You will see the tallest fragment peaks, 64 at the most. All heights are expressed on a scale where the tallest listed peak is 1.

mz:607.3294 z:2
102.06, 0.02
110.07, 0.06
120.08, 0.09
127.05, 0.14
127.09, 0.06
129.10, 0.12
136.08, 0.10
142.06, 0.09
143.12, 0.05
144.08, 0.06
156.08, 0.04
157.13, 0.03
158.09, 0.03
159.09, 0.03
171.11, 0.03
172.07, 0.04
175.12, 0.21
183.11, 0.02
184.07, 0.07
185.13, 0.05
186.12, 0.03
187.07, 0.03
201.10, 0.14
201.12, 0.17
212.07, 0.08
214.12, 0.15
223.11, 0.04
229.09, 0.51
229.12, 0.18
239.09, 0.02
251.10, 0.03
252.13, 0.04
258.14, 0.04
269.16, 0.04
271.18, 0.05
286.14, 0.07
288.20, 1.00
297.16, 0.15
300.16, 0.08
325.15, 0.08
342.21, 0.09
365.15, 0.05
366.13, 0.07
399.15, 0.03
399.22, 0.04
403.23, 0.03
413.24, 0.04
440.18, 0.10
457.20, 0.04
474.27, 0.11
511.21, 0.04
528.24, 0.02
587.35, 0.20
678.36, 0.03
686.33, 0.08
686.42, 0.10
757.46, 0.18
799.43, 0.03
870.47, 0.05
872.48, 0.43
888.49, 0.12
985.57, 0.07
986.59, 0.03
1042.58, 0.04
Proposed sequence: [+57.0215]-NGIDAVLADLR (prob. 40%) / [+57.0215]-NGIDAVLADIR (prob. 40%)
Leucine and isoleucine cannot be told apart here.
Measured neutral mass: 1212.644 Da
Marked peaks (first sequence):
* 288.20 = y2
* 229.09 = b2
* 872.48 = y8
* 175.12 = y1
* 587.35 = y5
* 757.46 = y7
* 229.12 = int ID
* 201.12 = int ID-CO
* 201.10 = a2
* 474.27 = y4
* 440.18 = b4-NH3
* 686.42 = y6
* 325.15 = b3-NH3
* 300.16 = int IDA
* 212.07 = b2-NH3
* 985.57 = y9
* 286.14 = int GID
* 144.08 = a1
* 143.12 = int GI-CO
* 271.18 = y2-NH3
* 185.13 = int LA
* 413.24 = int LADL
* 511.21 = b5-NH3
* 1042.58 = y10
* 172.07 = b1
* 399.22 = int IDAV
* 403.23 = y3
* 158.09 = y1-NH3
* 171.11 = int GI
* 187.07 = int DA
* 157.13 = int LA-CO
* 528.24 = b5

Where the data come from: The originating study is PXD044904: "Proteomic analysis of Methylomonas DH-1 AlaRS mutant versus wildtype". The biological material was derived from Methylomonas sp. Cell lysate proteins (100 µg) in TEAB reduced with DTT, alkylated with IAA, trypsin-digested, desalted on Oasis HLB; nanoLC on PepMap C18 50 cm, 130 min gradient; Q Exactive Plus positive mode, data-dependent top 12. Sample details: strain: DH-1; material: cells; medium: nitrate mineral salts medium with 20% methane. The protease here was trypsin. Note that the data were acquired on Q Exactive Plus with HCD fragmentation.